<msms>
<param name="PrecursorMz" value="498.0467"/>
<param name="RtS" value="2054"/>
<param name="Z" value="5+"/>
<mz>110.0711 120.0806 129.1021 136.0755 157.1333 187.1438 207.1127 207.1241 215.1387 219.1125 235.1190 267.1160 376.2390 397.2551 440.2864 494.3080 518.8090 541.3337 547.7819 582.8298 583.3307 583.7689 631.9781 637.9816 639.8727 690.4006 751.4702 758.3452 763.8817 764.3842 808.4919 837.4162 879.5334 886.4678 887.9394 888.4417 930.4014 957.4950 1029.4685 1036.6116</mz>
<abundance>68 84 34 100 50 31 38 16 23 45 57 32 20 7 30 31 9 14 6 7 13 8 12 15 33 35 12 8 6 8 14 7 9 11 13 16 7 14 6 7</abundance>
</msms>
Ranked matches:
- QQQNSNIFFLADRTEMLSESK	uncertain
Peak annotations: 120.0806 is imm. F; 129.1021 is y1-H2O; 763.8817 is y13^2; 764.3842 is y13^2 13C; 837.4162 is y14^2; 887.9394 is b15-H2O^2; 888.4417 is b15-H2O^2 13C

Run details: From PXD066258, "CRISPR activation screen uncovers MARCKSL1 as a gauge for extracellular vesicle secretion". Organism(s): Homo sapiens. Digestion protease: trypsin. Fragmentation method: HCD.